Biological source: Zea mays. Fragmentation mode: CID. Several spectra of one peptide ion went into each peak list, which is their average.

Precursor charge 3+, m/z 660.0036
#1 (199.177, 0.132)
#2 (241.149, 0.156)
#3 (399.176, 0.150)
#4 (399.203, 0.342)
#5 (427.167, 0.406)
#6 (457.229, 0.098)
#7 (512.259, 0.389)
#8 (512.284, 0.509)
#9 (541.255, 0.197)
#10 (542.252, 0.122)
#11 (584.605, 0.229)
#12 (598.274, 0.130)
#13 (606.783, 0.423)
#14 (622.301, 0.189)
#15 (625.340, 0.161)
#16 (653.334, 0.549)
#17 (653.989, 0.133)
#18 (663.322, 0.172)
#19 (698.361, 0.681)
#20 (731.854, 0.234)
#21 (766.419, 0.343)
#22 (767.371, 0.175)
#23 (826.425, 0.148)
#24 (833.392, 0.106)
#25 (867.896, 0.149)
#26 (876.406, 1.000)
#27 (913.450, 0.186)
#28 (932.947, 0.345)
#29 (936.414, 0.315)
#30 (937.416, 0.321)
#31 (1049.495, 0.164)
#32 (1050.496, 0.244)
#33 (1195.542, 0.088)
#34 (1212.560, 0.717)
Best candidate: IISMAHIPSDSQWLHSR, firm
Chemical formula: C87H136N26O25S | Order taken from the database: S3-M4, P8-D10, H15-R17
Peak labels: y3 at 399.20; y4 at 512.28; y5 at 698.36; y6 at 826.43; y7 at 913.45; y7(2+) at 457.23; y10 at 1212.56; y10(2+) at 606.78; y11(2+) at 663.32; y12(2+) at 731.85; y13(2+) at 767.37; y15(2+) at 876.41; y15(3+) at 584.61; y16(2+) at 932.95; y16(3+) at 622.30; b6 at 653.33; b7 at 766.42; y10-NH3 at 1195.54; y10-NH3(2+) at 598.27; y15-NH3(2+) at 867.90; a2 at 199.18; a6 at 625.34; parent-H2O(3+) at 653.99; int. SMAH at 427.17